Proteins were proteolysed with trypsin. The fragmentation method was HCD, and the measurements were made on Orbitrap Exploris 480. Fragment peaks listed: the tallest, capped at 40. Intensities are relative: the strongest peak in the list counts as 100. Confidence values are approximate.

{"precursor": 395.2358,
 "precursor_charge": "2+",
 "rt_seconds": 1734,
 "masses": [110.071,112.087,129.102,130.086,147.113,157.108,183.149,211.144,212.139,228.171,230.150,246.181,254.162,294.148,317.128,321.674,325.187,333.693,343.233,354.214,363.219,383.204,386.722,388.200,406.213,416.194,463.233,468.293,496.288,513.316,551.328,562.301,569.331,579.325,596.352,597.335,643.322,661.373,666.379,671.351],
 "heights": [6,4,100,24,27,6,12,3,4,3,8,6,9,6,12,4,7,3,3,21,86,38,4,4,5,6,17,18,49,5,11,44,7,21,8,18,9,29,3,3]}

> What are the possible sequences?
KVVGC(+57.02)VK
Estimated probability: 0.99

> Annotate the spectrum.
147.113 y1 +K
246.181 y2 +V
406.213 y3 +C(+57.02)
463.233 y4 +G
562.301 y5 +V
661.373 y6 +V
228.171 b2 +KV
129.102 y1-H2O
130.086 y1-NH3
388.200 y3-H2O
211.144 b2-NH3
386.722 parent-NH3^2+
317.128 int VGC(+57.02)
416.194 int VVGC(+57.02)

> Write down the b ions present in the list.
b2.